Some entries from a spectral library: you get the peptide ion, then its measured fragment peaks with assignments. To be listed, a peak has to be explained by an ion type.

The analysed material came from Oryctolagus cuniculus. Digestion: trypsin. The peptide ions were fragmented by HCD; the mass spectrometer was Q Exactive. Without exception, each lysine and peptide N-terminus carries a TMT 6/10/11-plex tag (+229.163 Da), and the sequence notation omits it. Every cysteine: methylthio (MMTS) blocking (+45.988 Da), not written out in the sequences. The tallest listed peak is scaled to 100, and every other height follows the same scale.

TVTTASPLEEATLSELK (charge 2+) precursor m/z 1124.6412
230.170 <100> <whole tag>; 331.218 <56> <b1>
376.275 <38> <y1>; 430.286 <26> <b2>
489.360 <34> <y2>; 531.333 <29> <b3>
604.388 <16> <a4>; 632.379 <31> <b4>
703.417 <30> <b5>; 705.432 <23> <y4>
790.446 <28> <b6>; 1458.818 <24> <y11>
Assignment confidence: 0.99

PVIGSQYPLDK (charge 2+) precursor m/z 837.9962
101.071 <5> <immonium Q>; 230.170 <100> <whole tag>
326.172 <4> <int(PLD)>; 327.222 <4> <b1>
376.276 <45> <y1>; 398.296 <26> <a2>
426.291 <44> <b2>; 491.301 <8> <y2>
511.379 <10> <a3>; 539.375 <21> <b3>
596.395 <17> <b4>; 604.384 <5> <y3>
655.435 <8> <a5>; 683.427 <11> <b5>
701.440 <45> <y4>; 783.490 <6> <a6>
793.473 <5> <b6-H2O>; 811.486 <19> <b6>
864.497 <11> <y5>; 946.551 <8> <a7>
974.544 <16> <b7>; 1079.587 <6> <y7>
1136.613 <7> <y8>; 1249.701 <6> <y9>
1299.710 <7> <b10>
Assignment confidence: 0.99

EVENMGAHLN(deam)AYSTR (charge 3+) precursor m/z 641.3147
104.053 <12> <immonium M>; 110.071 <100> <immonium H>
112.087 <5> <immonium R-NH3>; 136.076 <8> <immonium Y>
158.092 <6> <y1-NH3>; 175.119 <14> <y1>
209.103 <5> <int(AH)>; 223.155 <9> <int(HL-CO)>
230.170 <8> <whole tag>; 251.150 <6> <int(HL)>
259.140 <3> <y2-NH3>; 300.153 <4> <int(LN(deam)A)>
331.217 <4> <a1>; 346.171 <6> <y3-NH3>
359.212 <4> <b1>; 458.280 <8> <b2>
481.737 <6> <y8++>; 587.322 <9> <b3>
597.299 <19> <y5>; 701.365 <16> <b4>
712.326 <16> <y6>; 825.406 <8> <y7>
889.425 <10> <b6>; 932.468 <5> <a7>
960.462 <11> <b7>
Assignment confidence: 0.99